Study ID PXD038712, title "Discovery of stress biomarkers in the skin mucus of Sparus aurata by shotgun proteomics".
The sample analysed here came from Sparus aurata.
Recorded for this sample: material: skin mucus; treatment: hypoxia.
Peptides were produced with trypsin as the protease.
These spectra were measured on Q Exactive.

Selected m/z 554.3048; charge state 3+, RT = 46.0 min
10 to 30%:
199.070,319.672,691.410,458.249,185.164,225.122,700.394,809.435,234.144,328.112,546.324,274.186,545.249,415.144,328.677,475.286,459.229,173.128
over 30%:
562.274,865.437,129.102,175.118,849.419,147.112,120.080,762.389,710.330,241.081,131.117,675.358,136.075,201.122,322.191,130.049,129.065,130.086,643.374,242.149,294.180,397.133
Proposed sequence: QPLHPTLSSGPAIQSK - good, 90%
PTMs: none; Formula: C73H121N21O23; Calculated mass: 1659.8944 Da; Intensity explained: 25%; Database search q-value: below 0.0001; Organism: Sparus aurata; Residues the ladder does not order: Q1-S9, I13-Q14
Interpreted peaks:
- 147.112: y1
- 234.144: y2
- 475.286: y4
- 546.324: y5
- 643.374: y6
- 322.191: y6 2+
- 700.394: y7
- 129.102: y1-H2O
- 130.086: y1-NH3
- 458.249: b4-H2O
- 459.229: b4-NH3
- 328.677: b6-H2O 2+